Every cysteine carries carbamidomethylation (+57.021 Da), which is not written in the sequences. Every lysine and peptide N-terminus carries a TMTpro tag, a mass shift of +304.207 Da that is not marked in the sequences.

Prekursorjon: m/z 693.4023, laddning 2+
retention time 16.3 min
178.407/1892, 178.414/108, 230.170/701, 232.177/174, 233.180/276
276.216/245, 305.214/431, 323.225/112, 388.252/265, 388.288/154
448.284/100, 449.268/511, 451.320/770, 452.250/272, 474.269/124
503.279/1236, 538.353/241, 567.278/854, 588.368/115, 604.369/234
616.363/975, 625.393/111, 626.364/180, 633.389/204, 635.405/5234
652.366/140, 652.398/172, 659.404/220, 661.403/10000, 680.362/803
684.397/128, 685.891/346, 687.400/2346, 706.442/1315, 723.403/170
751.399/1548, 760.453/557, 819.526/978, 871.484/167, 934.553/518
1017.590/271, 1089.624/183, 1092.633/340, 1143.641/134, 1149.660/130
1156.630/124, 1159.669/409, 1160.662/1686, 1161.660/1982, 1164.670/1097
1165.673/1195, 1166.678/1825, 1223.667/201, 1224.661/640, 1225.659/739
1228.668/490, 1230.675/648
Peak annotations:
intact tag 305.214
y(1) 451.320
b(1) 452.250
b(2)-CH4SO 503.279
y(2) 538.353
b(2) 567.278
b(3)-CH4SO 616.363
y(3) 635.405
a(3) 652.366
precursor-CH4SO++ 661.403
b(3) 680.362
precursor-H2O++ 684.397
b(4)-CH4SO 687.400
y(4) 706.442
a(4) 723.403
b(4) 751.399
y(5) 819.526
b(6)-CH4SO 871.484
y(6) 934.553
Ranking: {"M[+15.9949]DLAPSK": 0.99}
Theoretical neutral mass: 1384.7881 Da; Mass error: +1.4 ppm; Bonds covered: 6 of 6; Protein: Microtubule-associated protein 4 (MAP4, P27816); Organism: Homo sapiens; Measured neutral mass: 1384.790 Da; Order not fixed by the main ion series: none

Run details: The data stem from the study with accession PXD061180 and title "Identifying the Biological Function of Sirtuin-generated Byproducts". The material is from Homo sapiens. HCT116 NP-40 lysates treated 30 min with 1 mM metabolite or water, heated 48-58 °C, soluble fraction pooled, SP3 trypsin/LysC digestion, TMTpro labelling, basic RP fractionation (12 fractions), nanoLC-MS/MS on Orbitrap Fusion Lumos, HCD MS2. Sample details: strain: HCT116; material: cell lysate; extract: soluble fraction after 48-58 °C heat gradient; multiplexed treatments: water control, O-acetyl-ADP-ribose, ADP-ribose, nicotinamide, NAD, AMP (1 mM each). enzyme=trypsin. Tandem mass spectra were obtained on Orbitrap Fusion Lumos by means of HCD fragmentation.